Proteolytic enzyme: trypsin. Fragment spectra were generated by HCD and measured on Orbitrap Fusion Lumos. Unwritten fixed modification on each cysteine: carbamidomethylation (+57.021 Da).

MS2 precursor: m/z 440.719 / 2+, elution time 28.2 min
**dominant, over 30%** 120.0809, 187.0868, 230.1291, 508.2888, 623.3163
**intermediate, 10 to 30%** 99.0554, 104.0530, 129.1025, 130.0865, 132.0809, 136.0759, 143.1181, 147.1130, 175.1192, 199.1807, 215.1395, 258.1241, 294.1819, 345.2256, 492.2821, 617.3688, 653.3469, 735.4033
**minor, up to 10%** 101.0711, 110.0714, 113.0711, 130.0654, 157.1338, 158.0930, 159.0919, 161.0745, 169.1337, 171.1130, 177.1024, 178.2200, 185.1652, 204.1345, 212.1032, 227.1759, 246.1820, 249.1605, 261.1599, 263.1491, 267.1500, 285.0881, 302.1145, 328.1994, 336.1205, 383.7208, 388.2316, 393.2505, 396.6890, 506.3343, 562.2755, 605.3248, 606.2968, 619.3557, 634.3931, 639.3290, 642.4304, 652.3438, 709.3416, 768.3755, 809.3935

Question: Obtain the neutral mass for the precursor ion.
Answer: The value is 879.423 Da, the product of (m/z − 1.00728) and 2.

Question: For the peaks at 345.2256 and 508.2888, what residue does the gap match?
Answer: Gap of 163.0632 observed, consistent with residue mass 163.0633 for tyrosine (Y).

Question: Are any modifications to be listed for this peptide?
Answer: Negative.

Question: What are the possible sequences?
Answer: AWDYGIR
Match confidence: 99%
Close rivals: none in contention

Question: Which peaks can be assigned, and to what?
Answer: Imm-Y 136.08, y1-NH3 158.09, Imm-W 159.09, y1 175.12, a2 230.13, b2 258.12, y3-NH3 328.20, internal DYG 336.12, y3 345.23, y6-NH3 2+ 396.69, y4 508.29, y5 623.32, y6 809.39

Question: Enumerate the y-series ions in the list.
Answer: y1, y3, y4, y5 and y6.

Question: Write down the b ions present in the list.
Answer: b2.

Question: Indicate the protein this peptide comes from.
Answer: Solute carrier family 22 member 23 (SLC22A23, A1A5C7), residues 202 to 208.

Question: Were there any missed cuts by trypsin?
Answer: No site was missed.